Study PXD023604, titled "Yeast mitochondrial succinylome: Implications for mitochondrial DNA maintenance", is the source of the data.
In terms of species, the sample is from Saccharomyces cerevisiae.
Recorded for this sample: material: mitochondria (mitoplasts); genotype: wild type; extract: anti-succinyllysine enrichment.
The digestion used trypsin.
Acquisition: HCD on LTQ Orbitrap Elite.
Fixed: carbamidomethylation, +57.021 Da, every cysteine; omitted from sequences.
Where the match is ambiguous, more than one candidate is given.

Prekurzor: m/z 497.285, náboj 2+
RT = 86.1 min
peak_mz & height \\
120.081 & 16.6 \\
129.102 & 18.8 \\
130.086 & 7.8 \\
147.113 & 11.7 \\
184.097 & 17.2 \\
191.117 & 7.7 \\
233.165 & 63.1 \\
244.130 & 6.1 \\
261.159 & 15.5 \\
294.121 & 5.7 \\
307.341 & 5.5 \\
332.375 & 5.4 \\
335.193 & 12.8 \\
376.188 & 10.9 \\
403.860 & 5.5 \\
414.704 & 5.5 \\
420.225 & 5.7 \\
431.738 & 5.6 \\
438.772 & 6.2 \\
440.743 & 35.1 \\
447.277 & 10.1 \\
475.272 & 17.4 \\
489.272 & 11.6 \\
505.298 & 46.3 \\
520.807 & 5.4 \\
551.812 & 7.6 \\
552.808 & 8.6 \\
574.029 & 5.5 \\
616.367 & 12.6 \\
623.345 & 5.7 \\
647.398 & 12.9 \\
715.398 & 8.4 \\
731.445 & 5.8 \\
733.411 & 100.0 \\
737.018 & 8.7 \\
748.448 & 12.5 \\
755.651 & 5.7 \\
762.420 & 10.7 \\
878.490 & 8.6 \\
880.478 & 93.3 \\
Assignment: IFK[+100.0160]GLTSK
Reliability: fairly confident
Elemental formula: C46H76N10O14
Share of listed intensity explained: 69%
Cleavages seen: 5 of 7
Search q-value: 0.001
From protein: Enoyl-[acyl-carrier-protein] reductase, mitochondrial (ETR1, P38071)
Organism: Saccharomyces cerevisiae
Measured neutral mass: 992.555 Da
Order not fixed by the main ion series: G4-L5, T6-S7
Fragment ions: y6 733.411 | y7 880.478 | a2 233.165 | y5 505.298 | y7 2+ 440.743 | y1-H2O 129.102 | immonium F 120.081 | b2 261.159 | y3 335.193 | y1 147.113 | b3 489.272 | internal-FK[+100.0160] 376.188 | y6-H2O 715.398 | y1-NH3 130.086 | y7-H2O 2+ 431.738